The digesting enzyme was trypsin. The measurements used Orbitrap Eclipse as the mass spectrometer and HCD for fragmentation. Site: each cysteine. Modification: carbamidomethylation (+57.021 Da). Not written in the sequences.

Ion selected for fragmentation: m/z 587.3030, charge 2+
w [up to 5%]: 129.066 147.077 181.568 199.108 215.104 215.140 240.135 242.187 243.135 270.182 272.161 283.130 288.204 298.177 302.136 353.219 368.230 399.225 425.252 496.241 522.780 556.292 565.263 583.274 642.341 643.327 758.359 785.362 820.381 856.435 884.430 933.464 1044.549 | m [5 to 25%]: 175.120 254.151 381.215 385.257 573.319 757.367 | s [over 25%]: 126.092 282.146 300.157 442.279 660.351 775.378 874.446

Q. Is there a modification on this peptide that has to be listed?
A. Reportable modification: yes; acetylation on K2.

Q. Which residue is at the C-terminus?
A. It is arginine (R).

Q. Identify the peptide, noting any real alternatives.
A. EK[+42.0106]VDSMGPIR [99%]

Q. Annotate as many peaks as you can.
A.
ion	m/z
Imm-K(ac)-NH3	126.09
y_1	175.12
VD internal	215.10
K[+42.0106]V-CO internal	242.19
K[+42.0106]V internal	270.18
a_2	272.16
b_2-H2O	282.15
b_2-NH3	283.13
y_2	288.20
b_2	300.16
VDS internal	302.14
y_3-NH3	368.23
b_3-H2O	381.22
y_3	385.26
b_3	399.23
y_4-NH3	425.25
y_4	442.28
b_4-H2O	496.24
y_9(2+)	522.78
y_5-NH3	556.29
y_5	573.32
b_5-H2O	583.27
y_6-H2O	642.34
y_6-NH3	643.33
y_6	660.35
y_7-H2O	757.37
y_7-NH3	758.36
y_7	775.38
y_8-H2O	856.44
y_8	874.45
y_9	1044.55